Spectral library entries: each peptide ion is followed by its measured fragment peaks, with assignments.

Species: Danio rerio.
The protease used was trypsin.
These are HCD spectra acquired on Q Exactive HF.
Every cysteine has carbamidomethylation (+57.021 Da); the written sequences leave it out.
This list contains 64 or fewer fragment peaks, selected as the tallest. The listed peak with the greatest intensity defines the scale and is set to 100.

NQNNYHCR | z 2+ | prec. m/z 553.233
1002.392:15;1001.405:8;974.393:5 (y7-NH3);874.332:5
873.343:4;863.359:100 (y6);846.333:18 (y6-NH3);829.305:5
749.317:43 (y5);732.285:9 (y5-NH3);715.267:4;645.256:5
635.274:38 (y4);544.718:24 (precursor-NH3++);536.209:28;535.716:16
527.697:19;527.203:17;518.689:5;515.201:13
514.214:6;506.691:7;501.205:51;496.213:6 (y7++)
492.692:21;492.202:4;487.701:31 (y7-NH3++);487.207:16
484.187:3;482.195:4;479.188:9;478.696:10
472.210:50 (y3);471.196:5 (b4);470.184:3;455.183:5 (y3-NH3)
454.171:4 (b4-NH3);432.182:5 (y6++);423.671:5 (y6-NH3++);418.722:7
415.160:6;375.161:5 (y5++);365.181:6;358.136:4
357.153:7 (b3);340.125:7 (b3-NH3);335.150:52 (y2);323.100:6
322.115:5;243.109:34 (b2);226.083:33 (b2-NH3);225.099:5 (b2-H2O)
215.115:5 (a2);213.170:11;209.056:12;198.088:4
184.073:7;175.120:27 (y1);136.076:4 (Imm-Y);132.077:49
129.103:13;115.051:9;112.088:4 (Imm-R-NH3);110.072:10 (Imm-H)
How sure: almost certain, 99%

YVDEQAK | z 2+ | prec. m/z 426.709
753.326:3;724.350:4;689.345:13 (y6);644.364:13
640.244:26;632.364:39;623.237:4;622.412:3
614.357:3;597.265:4;594.421:3;590.280:26 (y5)
576.246:17;529.336:4;517.337:11;510.231:8
499.323:6;487.288:3;480.212:3;475.254:4 (y4)
465.162:13;453.210:3;423.103:5;420.141:4
404.217:26;395.709:3;388.293:7;388.232:3
373.137:4 (int. DEQ);358.161:3;338.183:21;336.121:9
333.178:3;315.205:3;308.125:4;291.098:4
280.129:3;279.099:4;275.208:14;257.198:4
251.104:4;245.077:10;242.186:6;235.145:23 (a2)
230.114:12;218.150:11 (y2);215.139:6;212.792:9
209.092:7;201.124:4 (y2-NH3);193.098:100;187.145:44
181.097:5;175.120:4;171.077:3;148.076:20
147.113:21 (y1);143.118:3;136.076:72 (Imm-Y);133.043:3
130.087:14 (y1-NH3);129.103:47 (y1-H2O);119.049:3;110.072:6
How sure: almost certain, 98%

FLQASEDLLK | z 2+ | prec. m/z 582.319
1191.539:5;1190.526:3;1094.478:6;1093.484:5
1051.527:5;979.436:5;964.484:3;949.611:6
913.537:3;903.481:8 (y8);886.456:8 (y8-NH3);879.274:2
852.555:3;832.366:6;831.362:4;776.415:4
775.423:11 (y7);761.331:4;760.327:2;753.490:15
704.387:6 (y6);653.313:2;646.302:3;645.302:2
640.405:33;596.271:13;595.768:12;595.270:3
587.260:4;546.249:2;532.286:2;514.179:2
475.308:7;465.211:4;443.240:7 (y8-H2O++);399.199:5
359.172:3;334.140:11;310.213:7;261.973:2
261.160:5 (b2);260.197:3 (y2);251.151:3;242.151:2
235.108:3;233.165:18 (a2);229.118:2;219.113:8
215.140:5;212.103:12;201.124:11;197.129:22
191.118:20;187.145:10;184.108:2;173.129:3
169.134:12;167.082:3;147.113:8 (y1);136.076:5
130.087:3 (y1-NH3);129.102:6 (y1-H2O);120.081:100 (Imm-F);110.072:5
How sure: almost certain, 99%